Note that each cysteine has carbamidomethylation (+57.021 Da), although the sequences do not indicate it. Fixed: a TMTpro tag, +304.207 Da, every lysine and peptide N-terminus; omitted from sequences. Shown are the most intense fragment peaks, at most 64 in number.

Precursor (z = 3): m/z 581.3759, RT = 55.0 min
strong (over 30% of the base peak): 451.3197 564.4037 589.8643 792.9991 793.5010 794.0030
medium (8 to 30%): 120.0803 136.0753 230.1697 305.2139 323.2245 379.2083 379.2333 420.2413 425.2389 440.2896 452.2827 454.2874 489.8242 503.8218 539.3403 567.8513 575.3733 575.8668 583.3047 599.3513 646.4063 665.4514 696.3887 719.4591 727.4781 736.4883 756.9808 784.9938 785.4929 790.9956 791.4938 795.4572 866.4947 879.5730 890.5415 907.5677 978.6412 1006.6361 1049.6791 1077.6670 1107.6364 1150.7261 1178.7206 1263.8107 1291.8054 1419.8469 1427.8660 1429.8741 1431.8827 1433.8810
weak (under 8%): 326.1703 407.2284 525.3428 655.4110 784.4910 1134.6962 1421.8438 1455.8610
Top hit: RLLGYVATLK (confidence 99%)
Precursor error: -3.0 ppm
Share of listed intensity explained: 43%
Cleavages seen: 5 of 9
Protein match: Cold shock domain-containing protein E1 (CSDE1, O75534)
Protein's organism: Homo sapiens
Observed mass: 1741.106 Da
Order taken from the database: R1-Y5
Marked peaks: 136.08 [immonium Y]; 305.21 [tag ion]; 451.32 [y(1)]; 454.29 [b(5)++]; 503.82 [b(6)++]; 539.34 [b(7)++]; 564.40 [y(2)]; 575.37 [parent-H2O+++]; 575.87 [y(8)-H2O++]; 589.86 [b(8)++]; 646.41 [b(9)++]; 665.45 [y(3)]; 719.46 [y(4)-NH3]; 727.48 [b(4)-NH3]; 736.49 [y(4)]; 879.57 [a(5)]; 890.54 [b(5)-NH3]; 907.57 [b(5)]; 978.64 [a(6)]; 1006.64 [b(6)]; 1049.68 [a(7)]; 1077.67 [b(7)]; 1150.73 [a(8)]; 1178.72 [b(8)]; 1263.81 [a(9)]; 1291.81 [b(9)]

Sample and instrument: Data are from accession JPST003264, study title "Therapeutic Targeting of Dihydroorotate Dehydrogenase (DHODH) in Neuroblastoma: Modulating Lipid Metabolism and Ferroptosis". Sample source (organism): Homo sapiens. The proteins underwent trypsin digestion. Setup: Orbitrap Fusion Lumos, HCD.